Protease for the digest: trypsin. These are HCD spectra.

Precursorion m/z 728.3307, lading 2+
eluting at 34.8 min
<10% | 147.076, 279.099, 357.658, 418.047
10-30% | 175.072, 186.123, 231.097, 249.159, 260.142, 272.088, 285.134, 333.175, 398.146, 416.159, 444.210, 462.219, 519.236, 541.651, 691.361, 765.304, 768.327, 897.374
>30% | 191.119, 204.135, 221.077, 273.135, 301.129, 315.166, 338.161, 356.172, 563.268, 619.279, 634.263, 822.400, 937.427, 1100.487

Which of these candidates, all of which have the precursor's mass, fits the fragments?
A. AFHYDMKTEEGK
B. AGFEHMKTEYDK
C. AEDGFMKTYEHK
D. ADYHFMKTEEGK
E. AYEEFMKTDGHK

Answer: A

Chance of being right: 0.99
Annotated peaks: 186.123 = y2-H2O | 191.119 = a2 | 204.135 = y2 | 231.097 = int TE | 260.142 = int MK | 273.135 = int HY-CO | 279.099 = int YD | 285.134 = int FH | 301.129 = int HY | 315.166 = y3-H2O | 333.175 = y3 | 338.161 = b3-H2O | 356.172 = b3 | 416.159 = int HYD | 444.210 = y4-H2O | 462.219 = y4 | 519.236 = b4 | 563.268 = y5 | 619.279 = y10++ | 634.263 = b5 | 691.361 = y6 | 765.304 = b6 | 822.400 = y7 | 937.427 = y8 | 1100.487 = y9